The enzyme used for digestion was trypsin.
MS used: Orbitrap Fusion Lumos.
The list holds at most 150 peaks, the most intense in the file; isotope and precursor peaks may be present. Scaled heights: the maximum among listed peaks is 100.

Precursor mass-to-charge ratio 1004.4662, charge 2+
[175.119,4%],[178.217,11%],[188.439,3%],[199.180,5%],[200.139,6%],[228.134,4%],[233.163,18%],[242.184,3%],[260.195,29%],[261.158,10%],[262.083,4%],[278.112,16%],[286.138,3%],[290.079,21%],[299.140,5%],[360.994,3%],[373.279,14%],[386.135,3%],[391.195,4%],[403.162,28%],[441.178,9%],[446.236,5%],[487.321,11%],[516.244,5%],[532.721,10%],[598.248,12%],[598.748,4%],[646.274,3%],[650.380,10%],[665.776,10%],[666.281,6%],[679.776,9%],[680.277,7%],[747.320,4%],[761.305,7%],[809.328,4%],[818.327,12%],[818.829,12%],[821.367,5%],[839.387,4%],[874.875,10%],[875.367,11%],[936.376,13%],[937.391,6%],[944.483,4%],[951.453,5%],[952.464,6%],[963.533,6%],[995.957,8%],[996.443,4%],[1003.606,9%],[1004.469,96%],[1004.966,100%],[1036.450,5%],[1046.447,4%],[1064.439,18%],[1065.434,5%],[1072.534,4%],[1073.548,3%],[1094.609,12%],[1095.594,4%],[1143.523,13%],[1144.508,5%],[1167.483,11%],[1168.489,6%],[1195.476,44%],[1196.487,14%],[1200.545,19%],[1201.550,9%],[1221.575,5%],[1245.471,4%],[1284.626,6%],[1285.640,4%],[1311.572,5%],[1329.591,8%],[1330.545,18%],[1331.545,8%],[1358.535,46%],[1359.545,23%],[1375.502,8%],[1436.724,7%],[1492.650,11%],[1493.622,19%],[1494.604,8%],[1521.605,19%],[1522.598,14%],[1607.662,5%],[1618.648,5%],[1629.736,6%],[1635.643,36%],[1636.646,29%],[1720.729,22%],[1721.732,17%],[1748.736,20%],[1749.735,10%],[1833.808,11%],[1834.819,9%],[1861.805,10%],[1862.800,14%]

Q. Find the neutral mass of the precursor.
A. In daltons, 2006.918, from (m/z − 1.00728) × 2.

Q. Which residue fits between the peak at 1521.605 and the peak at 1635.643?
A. For a gap of 114.038, the match is asparagine (N), with residue mass 114.043.

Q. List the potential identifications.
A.
- LFEC(cam)DRDQMYYNLLK (99%)

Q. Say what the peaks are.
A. y2+ at 260.20, y3+ at 373.28, y4+ at 487.32, y5+ at 650.38, y7+ at 944.48, y8+ at 1072.53, b2+ at 261.16, b6+ at 821.37, b7+ at 936.38, b8+ at 1064.44, b8++ at 532.72, b9+ at 1195.48, b9++ at 598.25, b10+ at 1358.54, b10++ at 679.78, b11+ at 1521.61, b11++ at 761.31, b12+ at 1635.64, b12++ at 818.33, b13+ at 1748.74, b13++ at 874.88, b14+ at 1861.81, y2-H2O+ at 242.18, b8-H2O+ at 1046.45, b12-H2O++ at 809.33, a2+ at 233.16, a8+ at 1036.45, a9+ at 1167.48, a10+ at 1330.55, a13+ at 1720.73, a14+ at 1833.81, parent-NH3++ at 995.96, internal NL-CO at 200.14, internal NL at 228.13, internal EC(cam)-CO at 262.08, internal YN at 278.11, internal EC(cam) at 290.08, internal YNL at 391.20, b9++ M+1 at 598.75, b10++ M+1 at 680.28, b12++ M+1 at 818.83, b8+ M+1 at 1065.43, a9+ M+1 at 1168.49, b9+ M+1 at 1196.49, a10+ M+1 at 1331.55, b10+ M+1 at 1359.55, b11+ M+1 at 1522.60, b12+ M+1 at 1636.65, a13+ M+1 at 1721.73, b13+ M+1 at 1749.74, a14+ M+1 at 1834.82, b14+ M+1 at 1862.80

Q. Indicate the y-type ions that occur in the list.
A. y2, y3, y4, y5, y7 and y8.